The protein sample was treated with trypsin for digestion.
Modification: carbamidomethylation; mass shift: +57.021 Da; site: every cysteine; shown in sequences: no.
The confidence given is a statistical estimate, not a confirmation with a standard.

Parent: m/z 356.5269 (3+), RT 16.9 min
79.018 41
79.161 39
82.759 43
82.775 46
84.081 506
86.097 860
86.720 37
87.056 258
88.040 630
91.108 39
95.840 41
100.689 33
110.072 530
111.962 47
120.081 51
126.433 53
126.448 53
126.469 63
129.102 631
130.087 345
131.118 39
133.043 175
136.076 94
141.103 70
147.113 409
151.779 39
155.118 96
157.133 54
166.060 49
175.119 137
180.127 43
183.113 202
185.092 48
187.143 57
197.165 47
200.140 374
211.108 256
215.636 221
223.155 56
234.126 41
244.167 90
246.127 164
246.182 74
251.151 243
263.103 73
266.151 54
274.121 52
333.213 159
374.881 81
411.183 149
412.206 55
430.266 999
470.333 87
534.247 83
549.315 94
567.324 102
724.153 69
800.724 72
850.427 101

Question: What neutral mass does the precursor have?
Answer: A neutral mass of 1066.559 Da follows from (m/z − 1.00728) × 3.

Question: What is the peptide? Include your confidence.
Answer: NLCLHPSVK
Chance of being right: 0.99
Other possibilities: nothing close

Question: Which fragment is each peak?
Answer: 84.081 -> Imm-K-NH3 | 86.097 -> Imm-L/I | 87.056 -> a1 | 110.072 -> Imm-H | 129.102 -> y1-H2O | 130.087 -> y1-NH3 | 133.043 -> Imm-C(cam) | 147.113 -> y1 | 185.092 -> internal PS | 200.140 -> a2 | 211.108 -> b2-NH3 | 215.636 -> y4++ | 223.155 -> internal LH-CO | 246.127 -> internal LC-CO | 246.182 -> y2 | 251.151 -> internal LH | 274.121 -> internal LC | 333.213 -> y3 | 411.183 -> internal CLH | 412.206 -> y7-NH3++ | 430.266 -> y4 | 549.315 -> y5-H2O | 567.324 -> y5

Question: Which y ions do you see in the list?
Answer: y1, y2, y3, y4 and y5.

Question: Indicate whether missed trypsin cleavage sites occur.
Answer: Missed sites: 0.

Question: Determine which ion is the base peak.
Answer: The peak at m/z 430.266 belongs to y4, i.e. the last 4 residues (PSVK), charge 1+.